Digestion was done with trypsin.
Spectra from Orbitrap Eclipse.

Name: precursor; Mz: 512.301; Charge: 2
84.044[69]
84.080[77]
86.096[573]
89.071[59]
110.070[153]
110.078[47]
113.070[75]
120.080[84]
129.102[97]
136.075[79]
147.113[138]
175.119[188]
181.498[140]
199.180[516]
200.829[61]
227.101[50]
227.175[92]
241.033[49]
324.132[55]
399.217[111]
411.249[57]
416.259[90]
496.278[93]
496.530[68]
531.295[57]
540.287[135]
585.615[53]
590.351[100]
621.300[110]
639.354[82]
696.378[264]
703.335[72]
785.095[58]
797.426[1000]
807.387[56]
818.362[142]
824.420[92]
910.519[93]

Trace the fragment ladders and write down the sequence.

Converting the precursor at m/z 512.301 (2+) to neutral mass gives 1022.587 Da.

Stepping through the y ions from the C-terminus, beginning from water plus a proton (19.018):
y1 175.119: +156.101 = R
y3 411.249: +236.130 = perhaps H + V (order unknown)
y4 540.287: +129.038 = E
y5 639.354: +99.067 = V
y6 696.378: +57.024 = G
y7 797.426: +101.048 = T
y8 910.519: +113.093 = L/I
From the last y ion to the intact peptide (MH+): 113.08 = L/I

That gives LLTGVE[gap 236.130]R; these steps do not settle the rest. L = Leu or Ile.

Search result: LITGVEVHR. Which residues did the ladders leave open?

236.130 Da is VH, whose residues add up to 236.127.
The peptide's calculated mass is 1022.587 Da.

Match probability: 0.99
Fragment annotation: y1 +R = 175.119, y3 +VH = 411.249, y4 +E = 540.287, y5 +V = 639.354, y6 +G = 696.378, y7 +T = 797.426, y7++ = 399.217, y8 +I = 910.519, b2 +LI = 227.175, a2 = 199.180, Imm-E-H2O = 84.044, Imm-L/I = 86.096, Imm-H = 110.070